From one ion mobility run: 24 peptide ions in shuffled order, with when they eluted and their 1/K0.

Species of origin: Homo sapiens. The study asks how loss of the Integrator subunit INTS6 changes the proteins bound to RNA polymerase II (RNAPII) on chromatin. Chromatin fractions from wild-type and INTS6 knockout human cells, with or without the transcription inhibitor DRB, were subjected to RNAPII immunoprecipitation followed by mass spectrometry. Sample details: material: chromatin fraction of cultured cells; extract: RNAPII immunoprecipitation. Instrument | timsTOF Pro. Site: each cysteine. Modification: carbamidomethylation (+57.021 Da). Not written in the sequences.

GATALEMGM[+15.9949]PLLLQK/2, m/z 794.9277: 31.7 min, 1/K0 1.028
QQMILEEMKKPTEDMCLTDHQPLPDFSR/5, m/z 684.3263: 29.8 min, 1/K0 0.934
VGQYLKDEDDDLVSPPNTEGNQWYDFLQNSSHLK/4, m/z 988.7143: 36.1 min, 1/K0 0.899
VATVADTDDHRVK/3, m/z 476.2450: 7.2 min, 1/K0 0.747
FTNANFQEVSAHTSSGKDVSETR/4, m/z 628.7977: 16.0 min, 1/K0 0.886
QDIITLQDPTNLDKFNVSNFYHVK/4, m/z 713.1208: 35.2 min, 1/K0 0.941
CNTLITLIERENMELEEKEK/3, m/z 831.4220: 34.9 min, 1/K0 0.982
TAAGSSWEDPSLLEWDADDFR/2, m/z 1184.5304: 40.3 min, 1/K0 1.212
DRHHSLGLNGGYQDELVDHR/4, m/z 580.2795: 16.9 min, 1/K0 0.842
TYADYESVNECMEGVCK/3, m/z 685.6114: 23.0 min, 1/K0 0.904
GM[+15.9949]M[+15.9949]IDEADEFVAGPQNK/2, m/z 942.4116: 22.1 min, 1/K0 1.063
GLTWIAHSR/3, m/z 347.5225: 18.4 min, 1/K0 0.711
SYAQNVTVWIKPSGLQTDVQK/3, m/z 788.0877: 29.2 min, 1/K0 0.938
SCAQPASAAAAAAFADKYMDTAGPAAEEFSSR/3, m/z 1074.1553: 34.3 min, 1/K0 1.072
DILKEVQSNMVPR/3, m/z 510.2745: 29.0 min, 1/K0 0.817
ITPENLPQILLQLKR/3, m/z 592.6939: 39.3 min, 1/K0 0.842
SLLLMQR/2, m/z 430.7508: 24.5 min, 1/K0 0.770
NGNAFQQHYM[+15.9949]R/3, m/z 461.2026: 10.3 min, 1/K0 0.735
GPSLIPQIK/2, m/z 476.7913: 26.2 min, 1/K0 0.802
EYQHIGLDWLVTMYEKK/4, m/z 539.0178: 38.3 min, 1/K0 0.822
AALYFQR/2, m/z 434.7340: 19.2 min, 1/K0 0.767
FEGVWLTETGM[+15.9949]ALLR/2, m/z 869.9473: 40.6 min, 1/K0 1.121
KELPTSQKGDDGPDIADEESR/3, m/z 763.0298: 12.5 min, 1/K0 0.879
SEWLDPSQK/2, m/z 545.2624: 19.0 min, 1/K0 0.863